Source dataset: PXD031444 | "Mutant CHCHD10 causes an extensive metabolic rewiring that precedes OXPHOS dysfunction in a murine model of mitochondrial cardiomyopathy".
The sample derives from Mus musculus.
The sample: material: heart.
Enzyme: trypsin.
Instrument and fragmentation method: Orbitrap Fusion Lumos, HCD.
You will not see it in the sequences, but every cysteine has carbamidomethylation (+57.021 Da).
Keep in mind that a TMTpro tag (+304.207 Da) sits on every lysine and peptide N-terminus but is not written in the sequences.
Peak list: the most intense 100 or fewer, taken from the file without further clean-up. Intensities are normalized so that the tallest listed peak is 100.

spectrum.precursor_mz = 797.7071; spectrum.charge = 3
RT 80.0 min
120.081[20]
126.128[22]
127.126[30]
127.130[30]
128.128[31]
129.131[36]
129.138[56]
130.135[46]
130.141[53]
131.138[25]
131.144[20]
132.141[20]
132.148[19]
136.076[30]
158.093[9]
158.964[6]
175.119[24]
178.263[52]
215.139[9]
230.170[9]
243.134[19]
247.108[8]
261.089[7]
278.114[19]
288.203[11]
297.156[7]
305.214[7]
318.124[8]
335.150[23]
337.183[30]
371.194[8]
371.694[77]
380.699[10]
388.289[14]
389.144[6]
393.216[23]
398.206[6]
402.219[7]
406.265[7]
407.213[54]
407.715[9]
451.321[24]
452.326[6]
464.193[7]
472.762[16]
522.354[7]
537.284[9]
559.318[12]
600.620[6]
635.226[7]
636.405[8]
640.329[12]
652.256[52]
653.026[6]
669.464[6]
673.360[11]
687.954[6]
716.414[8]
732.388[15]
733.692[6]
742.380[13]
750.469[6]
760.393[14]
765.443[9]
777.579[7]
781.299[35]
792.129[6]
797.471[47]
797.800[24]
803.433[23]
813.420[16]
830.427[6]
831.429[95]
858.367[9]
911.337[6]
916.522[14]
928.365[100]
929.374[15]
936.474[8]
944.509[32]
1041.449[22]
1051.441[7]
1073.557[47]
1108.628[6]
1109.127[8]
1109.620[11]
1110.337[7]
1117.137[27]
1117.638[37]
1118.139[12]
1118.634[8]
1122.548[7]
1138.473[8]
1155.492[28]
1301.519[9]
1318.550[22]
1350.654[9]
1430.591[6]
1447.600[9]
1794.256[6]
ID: TH(+15.99)NSALEYNIFEGMECR
Estimated confidence: fairly confident
Modified residues: oxidation on H2
Calculated mass: 2390.0956 Da
Precursor mass error: +1.6 ppm
Matched intensity: 72%
Bonds covered: 15 of 16
Protein's organism: Mus musculus
Measured neutral mass: 2390.099 Da
Order not fixed by the main ion series: G13-M14
Peak annotations:
m/z 120.081: imm. F
m/z 126.128: tag reporter
m/z 127.126: tag reporter
m/z 127.130: tag reporter
m/z 128.128: tag reporter
m/z 129.131: tag reporter
m/z 129.138: tag reporter
m/z 130.135: tag reporter
m/z 130.141: tag reporter
m/z 131.138: tag reporter
m/z 131.144: tag reporter
m/z 132.141: tag reporter
m/z 132.148: tag reporter
m/z 136.076: imm. Y
m/z 158.093: y1-NH3
m/z 175.119: y1
m/z 215.139: internal LE-CO
m/z 243.134: internal LE
m/z 261.089: internal ME
m/z 278.114: internal YN
m/z 305.214: cleaved tag
m/z 318.124: y2-NH3
m/z 335.150: y2
m/z 337.183: b3++
m/z 371.694: b4-H2O++
m/z 380.699: b4++
m/z 406.265: b1
m/z 407.213: b5-H2O++
m/z 407.715: b5-H2O++ M+1
m/z 464.193: y3
m/z 472.762: b6++
m/z 537.284: b7++
m/z 559.318: b2
m/z 635.226: y5-NH3
m/z 652.256: y5
m/z 673.360: b3
m/z 742.380: b4-H2O
m/z 760.393: b4
m/z 781.299: y6
m/z 803.433: a5
m/z 813.420: b5-H2O
m/z 831.429: b5
m/z 911.337: y7-NH3
m/z 916.522: a6
m/z 928.365: y7
m/z 929.374: y7 M+1
m/z 944.509: b6
m/z 1041.449: y8
m/z 1073.557: b7
m/z 1138.473: y9-NH3
m/z 1155.492: y9
m/z 1301.519: y10-NH3
m/z 1318.550: y10
m/z 1350.654: b9
m/z 1447.600: y11